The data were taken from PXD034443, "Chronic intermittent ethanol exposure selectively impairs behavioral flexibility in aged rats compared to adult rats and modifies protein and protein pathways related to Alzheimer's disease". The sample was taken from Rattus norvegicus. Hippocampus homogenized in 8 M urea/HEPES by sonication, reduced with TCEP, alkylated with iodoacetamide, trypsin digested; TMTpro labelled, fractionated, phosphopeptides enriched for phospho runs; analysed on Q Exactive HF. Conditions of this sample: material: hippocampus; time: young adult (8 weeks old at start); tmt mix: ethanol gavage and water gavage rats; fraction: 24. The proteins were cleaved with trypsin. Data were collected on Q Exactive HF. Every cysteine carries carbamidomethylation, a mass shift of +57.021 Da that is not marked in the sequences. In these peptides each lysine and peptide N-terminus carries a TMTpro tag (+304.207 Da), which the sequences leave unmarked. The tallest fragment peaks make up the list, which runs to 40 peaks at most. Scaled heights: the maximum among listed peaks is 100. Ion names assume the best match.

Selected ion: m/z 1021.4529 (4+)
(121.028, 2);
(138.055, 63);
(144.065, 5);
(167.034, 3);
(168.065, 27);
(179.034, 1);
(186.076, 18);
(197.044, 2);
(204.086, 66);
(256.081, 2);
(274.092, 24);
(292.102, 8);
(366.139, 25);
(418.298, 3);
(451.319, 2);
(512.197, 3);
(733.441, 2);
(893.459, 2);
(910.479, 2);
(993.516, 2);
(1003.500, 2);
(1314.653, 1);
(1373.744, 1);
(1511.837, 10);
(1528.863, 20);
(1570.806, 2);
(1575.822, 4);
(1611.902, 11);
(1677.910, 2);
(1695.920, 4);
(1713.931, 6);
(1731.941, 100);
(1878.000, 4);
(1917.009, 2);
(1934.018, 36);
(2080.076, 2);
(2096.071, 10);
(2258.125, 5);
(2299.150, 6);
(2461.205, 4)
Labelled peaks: y1 (451.319), b1 (418.298), b4 (733.441), b5 (893.459), ox HexNAc fragment (138.055), ox HexNAc fragment (144.065), ox HexNAc-2H2O (168.065), ox HexNAc-H2O (186.076), ox HexNAc (204.086), ox NeuAc-H2O (274.092), ox NeuAc (292.102), ox HexHexNAc (366.139), ox HexHexNAcFuc (512.197), Y0 (1528.863), Y1 (1731.941), Y1+Fuc (1878.000)
Ranked matches:
1. LSVECAN[+2553.9097]K	probable
Molecular formula: C151[13C]14H274N20[15N]4O90S
Calculated monoisotopic mass: 4081.7673 Da
Error: +3.7 ppm
Matched intensity: 75%
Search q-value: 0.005
Protein: Synaptophysin (Syp, P07825)
Location: 47-54